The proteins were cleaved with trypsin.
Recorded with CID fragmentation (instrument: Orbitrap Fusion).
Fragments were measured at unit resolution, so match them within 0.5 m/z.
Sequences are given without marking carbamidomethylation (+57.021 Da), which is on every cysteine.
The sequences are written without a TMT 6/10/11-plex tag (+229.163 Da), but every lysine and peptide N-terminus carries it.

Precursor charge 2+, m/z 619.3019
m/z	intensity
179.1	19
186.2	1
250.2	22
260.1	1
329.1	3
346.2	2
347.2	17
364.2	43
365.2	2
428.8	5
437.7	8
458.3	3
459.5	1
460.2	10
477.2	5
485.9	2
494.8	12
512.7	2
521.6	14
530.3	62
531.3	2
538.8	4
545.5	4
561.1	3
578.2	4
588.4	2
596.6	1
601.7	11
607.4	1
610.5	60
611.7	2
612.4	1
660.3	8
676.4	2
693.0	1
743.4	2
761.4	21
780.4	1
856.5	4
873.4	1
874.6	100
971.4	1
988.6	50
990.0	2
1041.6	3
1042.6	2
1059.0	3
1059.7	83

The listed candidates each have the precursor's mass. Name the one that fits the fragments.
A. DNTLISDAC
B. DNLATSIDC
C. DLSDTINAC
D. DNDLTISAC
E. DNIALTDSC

Answer: C (DLSDTINAC). Count of matched b and y ions: 7 for A, 3 for B, 14 for C, 5 for D and 3 for E.

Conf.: confident
Marked peaks: 179.1 (y1), 250.2 (y2), 346.2 (y3-H2O), 347.2 (y3-NH3), 364.2 (y3), 365.2 (y3 13C), 458.3 (b2), 460.2 (y4-NH3), 477.2 (y4), 545.5 (b3), 578.2 (y5), 610.5 (prec-H2O++), 660.3 (b4), 676.4 (y6-NH3), 743.4 (b5-H2O), 761.4 (b5), 856.5 (b6-H2O), 874.6 (b6), 988.6 (b7), 1041.6 (b8-H2O), 1059.7 (b8)